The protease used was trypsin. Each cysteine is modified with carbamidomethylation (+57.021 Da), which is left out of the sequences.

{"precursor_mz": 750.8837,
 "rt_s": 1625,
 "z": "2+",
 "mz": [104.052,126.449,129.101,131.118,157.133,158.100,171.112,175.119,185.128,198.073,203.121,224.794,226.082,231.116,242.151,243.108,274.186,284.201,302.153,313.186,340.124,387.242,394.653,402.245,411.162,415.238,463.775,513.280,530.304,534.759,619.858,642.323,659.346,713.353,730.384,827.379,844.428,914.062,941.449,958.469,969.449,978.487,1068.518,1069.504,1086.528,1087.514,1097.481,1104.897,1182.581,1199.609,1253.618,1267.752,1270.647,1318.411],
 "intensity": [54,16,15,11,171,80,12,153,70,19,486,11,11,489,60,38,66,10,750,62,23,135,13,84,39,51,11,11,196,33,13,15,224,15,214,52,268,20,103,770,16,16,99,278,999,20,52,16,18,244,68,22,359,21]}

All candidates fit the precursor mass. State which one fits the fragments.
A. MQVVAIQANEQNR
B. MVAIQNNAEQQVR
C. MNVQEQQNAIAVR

B.

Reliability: secure, 99%
Explained peaks: 175.119 y(1), 274.186 y(2), 402.245 y(3), 530.304 y(4), 659.346 y(5), 730.384 y(6), 844.428 y(7), 958.469 y(8), 1086.528 y(9), 1199.609 y(10), 1270.647 y(11), 231.116 b(2), 302.153 b(3), 415.238 b(4), 513.280 y(4)-NH3, 642.323 y(5)-NH3, 713.353 y(6)-NH3, 941.449 y(8)-NH3, 1068.518 y(9)-H2O, 1069.504 y(9)-NH3, 534.759 y(9)-H2O++, 1182.581 y(10)-NH3, 1253.618 y(11)-NH3, 203.121 a(2), 387.242 a(4), 157.133 int(AI-CO), 171.112 int(VA), 185.128 int(AI), 242.151 int(IQ), 243.108 int(QN), 313.186 int(AIQ), 104.052 immonium M